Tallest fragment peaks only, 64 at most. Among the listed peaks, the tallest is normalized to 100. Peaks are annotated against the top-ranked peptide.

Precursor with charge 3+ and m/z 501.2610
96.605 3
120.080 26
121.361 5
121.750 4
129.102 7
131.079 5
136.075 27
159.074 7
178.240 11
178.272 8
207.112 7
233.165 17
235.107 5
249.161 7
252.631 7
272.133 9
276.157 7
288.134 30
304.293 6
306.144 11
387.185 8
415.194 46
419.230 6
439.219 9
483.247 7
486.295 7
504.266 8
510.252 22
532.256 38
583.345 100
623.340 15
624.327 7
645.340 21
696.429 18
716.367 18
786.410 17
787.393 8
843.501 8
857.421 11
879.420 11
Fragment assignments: 276.16 y2, 439.22 y3, 510.25 y4, 623.34 y5, 786.41 y6, 272.13 b2, 532.26 b4, 645.34 b5, 716.37 b6, 879.42 b7, 129.10 y1-H2O, 419.23 AYIA internal, 136.08 immonium Y
Peptide call: RDPYLAYIAYEK
Confidence: secure
Chemical formula: C71H104N16O20; Precursor error: -0.1 ppm; Explained intensity: 35%; Bonds covered: 8 of 11; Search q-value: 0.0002; Observed mass: 1500.761 Da; Order not fixed by the main ion series: R1-D2, P3-Y4, E11-K12

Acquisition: Digestion was done with trypsin. Ions fragmented via HCD.